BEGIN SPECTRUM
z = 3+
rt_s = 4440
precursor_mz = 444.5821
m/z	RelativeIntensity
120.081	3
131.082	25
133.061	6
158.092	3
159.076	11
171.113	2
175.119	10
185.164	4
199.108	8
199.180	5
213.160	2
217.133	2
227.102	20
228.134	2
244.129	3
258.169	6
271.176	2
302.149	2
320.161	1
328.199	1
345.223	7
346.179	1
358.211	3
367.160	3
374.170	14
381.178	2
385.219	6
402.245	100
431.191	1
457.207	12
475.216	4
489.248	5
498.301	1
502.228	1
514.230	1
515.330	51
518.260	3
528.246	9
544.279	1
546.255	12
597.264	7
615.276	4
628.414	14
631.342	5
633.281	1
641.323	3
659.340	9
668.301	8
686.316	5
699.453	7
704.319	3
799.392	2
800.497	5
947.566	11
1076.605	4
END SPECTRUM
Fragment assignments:
175.119  y1 +R
345.223  y3 +GL
402.245  y4 +G
515.330  y5 +I
258.169  y5^2
628.414  y6 +L
699.453  y7 +A
800.497  y8 +T
947.566  y9 +F
1076.605  y10 +E
159.076  b2 +SA
633.281  b6
704.319  b7 +A
158.092  y1-NH3
271.176  y2-NH3
328.199  y3-NH3
385.219  y4-NH3
498.301  y5-NH3
367.160  b4-H2O
514.230  b5-H2O
615.276  b6-H2O
686.316  b7-H2O
799.392  b8-H2O
131.082  a2
228.134  a3
171.113  IG internal
199.108  PE-CO internal
227.102  PE internal
302.149  FTA-H2O internal
320.161  FTA internal
374.170  PEF internal
475.216  PEFT internal
546.255  PEFTA internal
659.340  PEFTAL internal
120.081  immonium F
Putative peptide: SAPEFTALIGGLR
Confidence: 0.99
Modified residues: none
Chemical formula: C60H98N16O18
Bond coverage: 10 of 12
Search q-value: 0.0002
Source protein: Catalase-peroxidase (katG, A0A8S8ZXI8)
Cleavage: one end was not made by the enzyme

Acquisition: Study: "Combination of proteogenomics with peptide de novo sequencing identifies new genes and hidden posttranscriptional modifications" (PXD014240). The sample was sourced from Sordaria macrospora. Recorded for this sample: strain: R19027 (wild type); genotype: wild type; genome: PRJNA391581; material: mycelium; time: 7 days; medium: BMM liquid medium; method: trypsin digestion, pH 8. The protein sample was treated with trypsin for digestion.